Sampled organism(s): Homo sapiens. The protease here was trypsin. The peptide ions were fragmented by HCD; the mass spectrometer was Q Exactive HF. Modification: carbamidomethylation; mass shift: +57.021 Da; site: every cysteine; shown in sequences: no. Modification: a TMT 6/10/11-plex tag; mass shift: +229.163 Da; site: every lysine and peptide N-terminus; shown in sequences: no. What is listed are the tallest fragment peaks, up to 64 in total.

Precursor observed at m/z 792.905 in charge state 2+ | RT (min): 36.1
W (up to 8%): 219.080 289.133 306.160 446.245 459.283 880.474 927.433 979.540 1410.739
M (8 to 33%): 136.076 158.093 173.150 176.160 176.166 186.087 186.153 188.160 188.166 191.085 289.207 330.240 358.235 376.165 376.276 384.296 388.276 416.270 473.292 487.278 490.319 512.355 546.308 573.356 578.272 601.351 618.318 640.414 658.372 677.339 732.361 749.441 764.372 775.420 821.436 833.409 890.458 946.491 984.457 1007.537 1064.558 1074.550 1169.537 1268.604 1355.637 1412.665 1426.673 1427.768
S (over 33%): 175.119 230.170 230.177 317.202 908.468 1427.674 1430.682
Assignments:
y1 +R: 175.119
y2 +M: 306.160
y5 +GQS: 578.272
y6 +V: 677.339
y7 +S: 764.372
y8 +Y: 927.433
y9 +G: 984.457
y11 +GQ: 1169.537
y12 +V: 1268.604
b1 +S: 317.202
b2 +V: 416.270
b3 +G: 473.292
b4 +Q: 601.351
b5 +G: 658.372
b6 +Y: 821.436
b7 +S: 908.468
b8 +V: 1007.537
b9 +G: 1064.558
y1-NH3: 158.093
y2-NH3: 289.133
y3-NH3: 376.165
b7-H2O: 890.458
a1: 289.207
a2: 388.276
a4: 573.356
a7: 880.474
a8: 979.540
internal GQ: 186.087
internal SM-CO: 191.085
internal SM: 219.080
Imm-Y: 136.076
cleaved tag: 230.170
Candidates, best first:
  SVGQGYSVGQSMR, almost certain
Explained intensity: 59% | Source protein: Activity-dependent neuroprotector homeobox protein (ADNP, Q9H2P0) | Protein positions: 336-348 | Taxon: Homo sapiens | Measured neutral mass: 1583.795 Da | Order not shown by the fragments: Q10-S11